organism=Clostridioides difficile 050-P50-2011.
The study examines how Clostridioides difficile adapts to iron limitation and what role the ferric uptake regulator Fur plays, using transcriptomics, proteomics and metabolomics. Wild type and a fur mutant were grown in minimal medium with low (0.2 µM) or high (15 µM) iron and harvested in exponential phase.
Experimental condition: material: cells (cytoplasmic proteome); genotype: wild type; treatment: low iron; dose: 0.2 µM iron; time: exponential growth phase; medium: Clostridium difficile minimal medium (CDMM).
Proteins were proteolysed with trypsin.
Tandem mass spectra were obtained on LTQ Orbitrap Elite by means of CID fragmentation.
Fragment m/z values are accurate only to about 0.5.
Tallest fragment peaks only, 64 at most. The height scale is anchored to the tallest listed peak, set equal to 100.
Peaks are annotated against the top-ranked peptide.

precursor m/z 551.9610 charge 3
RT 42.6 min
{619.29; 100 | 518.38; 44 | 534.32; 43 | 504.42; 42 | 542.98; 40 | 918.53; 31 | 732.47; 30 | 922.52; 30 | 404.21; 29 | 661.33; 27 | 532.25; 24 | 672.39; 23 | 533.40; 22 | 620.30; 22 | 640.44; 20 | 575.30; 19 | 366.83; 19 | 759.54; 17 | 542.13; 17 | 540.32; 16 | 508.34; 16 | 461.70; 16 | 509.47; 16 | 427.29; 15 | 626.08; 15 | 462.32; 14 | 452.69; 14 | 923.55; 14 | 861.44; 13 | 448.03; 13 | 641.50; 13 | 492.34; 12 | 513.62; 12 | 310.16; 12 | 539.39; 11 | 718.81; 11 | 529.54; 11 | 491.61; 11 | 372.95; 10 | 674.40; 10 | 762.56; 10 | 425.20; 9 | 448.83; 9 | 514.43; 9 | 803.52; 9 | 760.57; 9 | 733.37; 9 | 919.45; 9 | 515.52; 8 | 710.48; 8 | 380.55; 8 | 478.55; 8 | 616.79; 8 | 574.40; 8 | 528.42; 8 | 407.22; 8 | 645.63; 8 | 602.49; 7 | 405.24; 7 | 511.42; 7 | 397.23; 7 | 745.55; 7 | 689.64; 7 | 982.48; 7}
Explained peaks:
619.29 y6+
518.38 b9++
732.47 y7+
922.52 b8+
404.21 y4+
532.25 y5+
672.39 b6+
620.30 y6+ isotope
366.83 y7++
461.70 b8++
626.08 b11++
923.55 b8+ isotope
310.16 y6++
718.81 b13++
733.37 y7+ isotope
616.79 b11-H2O++
405.24 y4+ isotope
745.55 b14-H2O++
982.48 y9+
Possible identities:
1. SKIETISYISQGEAK, probability 99%
Mods: none; Calculated mass: 1652.8621 Da; Error: -0.6 ppm; Share of listed intensity explained: 40%; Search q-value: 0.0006; Stretches of unproven order: S1-I6, S7-Y8, G12-E13, A14-K15